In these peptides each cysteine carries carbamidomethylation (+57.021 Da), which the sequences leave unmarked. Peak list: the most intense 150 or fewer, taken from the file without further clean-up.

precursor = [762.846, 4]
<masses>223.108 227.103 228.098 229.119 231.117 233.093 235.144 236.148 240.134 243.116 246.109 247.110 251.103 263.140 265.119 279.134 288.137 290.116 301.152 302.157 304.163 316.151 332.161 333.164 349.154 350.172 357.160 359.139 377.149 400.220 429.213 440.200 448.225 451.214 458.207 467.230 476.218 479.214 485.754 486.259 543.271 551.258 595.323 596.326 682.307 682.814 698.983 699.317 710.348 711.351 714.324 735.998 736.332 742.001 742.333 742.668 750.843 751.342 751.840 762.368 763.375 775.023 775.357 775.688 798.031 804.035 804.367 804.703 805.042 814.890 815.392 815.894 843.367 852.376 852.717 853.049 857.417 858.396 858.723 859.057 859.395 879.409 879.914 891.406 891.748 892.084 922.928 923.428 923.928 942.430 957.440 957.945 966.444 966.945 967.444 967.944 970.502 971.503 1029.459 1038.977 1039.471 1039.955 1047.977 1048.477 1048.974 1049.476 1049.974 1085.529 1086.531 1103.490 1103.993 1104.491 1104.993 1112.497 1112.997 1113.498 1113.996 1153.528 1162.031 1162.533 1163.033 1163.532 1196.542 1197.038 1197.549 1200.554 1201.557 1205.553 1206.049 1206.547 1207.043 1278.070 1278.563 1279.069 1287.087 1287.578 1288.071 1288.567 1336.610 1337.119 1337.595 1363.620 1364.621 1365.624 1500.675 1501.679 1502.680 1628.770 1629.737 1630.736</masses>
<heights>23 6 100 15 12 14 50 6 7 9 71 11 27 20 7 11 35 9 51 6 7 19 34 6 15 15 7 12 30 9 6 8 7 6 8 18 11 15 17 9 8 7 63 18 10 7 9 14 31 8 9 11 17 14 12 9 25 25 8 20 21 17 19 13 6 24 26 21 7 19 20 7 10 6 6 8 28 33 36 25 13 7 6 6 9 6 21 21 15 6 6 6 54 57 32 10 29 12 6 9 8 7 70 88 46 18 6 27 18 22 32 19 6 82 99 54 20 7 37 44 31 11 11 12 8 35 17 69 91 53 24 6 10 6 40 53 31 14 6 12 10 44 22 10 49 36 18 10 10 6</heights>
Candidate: STGMVYSVEYSSEKHYDDLFDKYER (99%)
Modified residues: none; Explained intensity: 91%; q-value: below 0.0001; Precursor neutral mass: 3047.355 Da
Peak annotations:
int(YS-28)	223.108
b3-18	228.098
int(VE)	229.119
int(MV)	231.117
int(YS-18)	233.093
int(VY-28)	235.144
int(VY-28)+i	236.148
b3	246.109
b3+i	247.110
int(YS)	251.103
int(VY)	263.140
int(GMV)	288.137
int(TGM)	290.116
y2	304.163
int(SVE)	316.151
int(VYS-18)	332.161
int(VYS-18)+i	333.164
a4	349.154
int(VYS)	350.172
b4-18	359.139
b4	377.149
y6^2	429.213
a5	448.225
b5-18	458.207
y3	467.230
b5	476.218
int(YSVE)	479.214
y7^2	485.754
y7^2+i	486.259
y8^2	543.271
y4	595.323
y4+i	596.326
y10^2	682.307
y10^2+i	682.814
y16^3	698.983
y16^3+i	699.317
y5	710.348
y5+i	711.351
y17^3	742.001
y17^3+i	742.333
y17^3+2i	742.668
y11^2	750.843
y11^2+i	751.342
y11^2+2i	751.840
y18^3	775.023
y18^3+i	775.357
y18^3+2i	775.688
y19^3	804.035
y19^3+i	804.367
y19^3+2i	804.703
y19^3+3i	805.042
y12^2	814.890
y12^2+i	815.392
y12^2+2i	815.894
y6	857.417
y20^3	858.396
y20^3+i	858.723
y20^3+2i	859.057
y20^3+3i	859.395
y13^2	879.409
y13^2+i	879.914
y21^3	891.406
y21^3+i	891.748
y21^3+2i	892.084
y14^2	922.928
y14^2+i	923.428
y14^2+2i	923.928
y15-18^2	957.440
y15-18^2+i	957.945
y15^2	966.444
y15^2+i	966.945
y15^2+2i	967.444
y15^2+3i	967.944
y7	970.502
y7+i	971.503
y16-18^2	1038.977
y16-18^2+i	1039.471
y16^2	1047.977
y16^2+i	1048.477
y16^2+2i	1048.974
y16^2+3i	1049.476
y8	1085.529
y8+i	1086.531
y17-18^2	1103.490
y17-18^2+i	1103.993
y17-18^2+2i	1104.491
y17-18^2+3i	1104.993
y17^2	1112.497
y17^2+i	1112.997
y17^2+2i	1113.498
y17^2+3i	1113.996
y18-17^2	1153.528
y18^2	1162.031
y18^2+i	1162.533
y18^2+2i	1163.033
y18^2+3i	1163.532
y19-18^2	1196.542
y19-18^2+i	1197.038
y19-18^2+2i	1197.549
y9	1200.554
y9+i	1201.557
y19^2	1205.553
y19^2+i	1206.049
y19^2+2i	1206.547
y19^2+3i	1207.043
y20-18^2	1278.070
y20-18^2+i	1278.563
y20-18^2+2i	1279.069
y20^2	1287.087
y20^2+i	1287.578
y20^2+2i	1288.071
y20^2+3i	1288.567
y21^2	1336.610
y21^2+i	1337.119
y10	1363.620
y10+i	1364.621
y10+2i	1365.624
y11	1500.675
y11+i	1501.679
y11+2i	1502.680
y12	1628.770

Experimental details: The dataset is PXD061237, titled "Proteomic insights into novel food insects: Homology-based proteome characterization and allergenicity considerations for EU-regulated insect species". Conditions of this sample: material: dried whole insect powder. Proteins were digested with trypsin. Recorded on Q Exactive HF.